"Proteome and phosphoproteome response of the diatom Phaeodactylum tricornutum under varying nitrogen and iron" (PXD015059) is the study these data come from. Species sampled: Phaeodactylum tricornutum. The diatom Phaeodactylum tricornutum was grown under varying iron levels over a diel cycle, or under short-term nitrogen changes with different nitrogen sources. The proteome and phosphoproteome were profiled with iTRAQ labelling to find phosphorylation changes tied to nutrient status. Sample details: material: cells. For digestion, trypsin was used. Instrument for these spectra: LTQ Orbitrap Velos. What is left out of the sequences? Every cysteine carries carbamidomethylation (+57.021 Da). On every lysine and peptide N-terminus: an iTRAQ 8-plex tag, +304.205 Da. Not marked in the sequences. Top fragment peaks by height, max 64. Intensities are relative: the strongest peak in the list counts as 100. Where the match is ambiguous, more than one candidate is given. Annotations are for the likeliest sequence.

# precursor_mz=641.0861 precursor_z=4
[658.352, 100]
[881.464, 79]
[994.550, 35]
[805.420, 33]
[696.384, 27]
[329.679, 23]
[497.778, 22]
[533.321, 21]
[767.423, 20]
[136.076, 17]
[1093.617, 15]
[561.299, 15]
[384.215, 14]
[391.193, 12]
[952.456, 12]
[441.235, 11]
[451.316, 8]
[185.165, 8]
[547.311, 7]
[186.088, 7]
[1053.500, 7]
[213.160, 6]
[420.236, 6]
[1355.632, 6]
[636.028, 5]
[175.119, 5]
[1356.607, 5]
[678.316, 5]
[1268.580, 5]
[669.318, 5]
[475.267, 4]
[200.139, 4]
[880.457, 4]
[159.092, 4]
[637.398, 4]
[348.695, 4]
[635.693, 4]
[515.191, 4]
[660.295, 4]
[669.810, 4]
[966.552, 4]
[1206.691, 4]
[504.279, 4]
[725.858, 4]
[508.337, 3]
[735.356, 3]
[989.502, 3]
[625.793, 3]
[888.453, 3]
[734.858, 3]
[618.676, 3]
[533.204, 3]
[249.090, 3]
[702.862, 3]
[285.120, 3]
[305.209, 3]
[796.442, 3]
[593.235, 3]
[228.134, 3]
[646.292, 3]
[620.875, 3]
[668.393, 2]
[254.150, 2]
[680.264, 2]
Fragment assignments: Y immonium at 136.076 | y1 at 175.119 | IV-CO internal at 185.165 | AN internal at 186.088 | NI-CO internal at 200.139 | IV internal at 213.160 | NI internal at 228.134 | TM[Oxidation] internal at 249.090 | y6 2+ at 329.679 | y3 at 391.193 | b1 at 420.236 | y4 at 504.279 | b2 at 533.321 | y5 at 561.299 | y12-H2O 2+ at 625.793 | y6 at 658.352 | a3 at 668.393 | y13-H2O 2+ at 669.318 | y13-NH3 2+ at 669.810 | y13 2+ at 678.316 | b3 at 696.384 | y14-CH4SO 2+ at 702.862 | y14-H2O 2+ at 725.858 | y14 2+ at 734.858 | y14 2+ isotope at 735.356 | b4 at 767.423 | y7 at 805.420 | b5 at 881.464 | y8-CH4SO at 888.453 | y8 at 952.456 | a6 at 966.552 | y9-CH4SO at 989.502 | b6 at 994.550 | y9 at 1053.500 | b7 at 1093.617 | b8 at 1206.691 | y12 at 1268.580 | y13 at 1355.632
Top hit: DLYANIVLSGGTTM[Oxidation]FPGISER
Estimated probability: 0.99
Formula: C106[13C]7H181N28[15N]O36S
Calculated mass: 2560.3150 Da
Intensity explained: 79%
Cleavages seen: 17 of 20
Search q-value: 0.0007
Observed mass: 2560.315 Da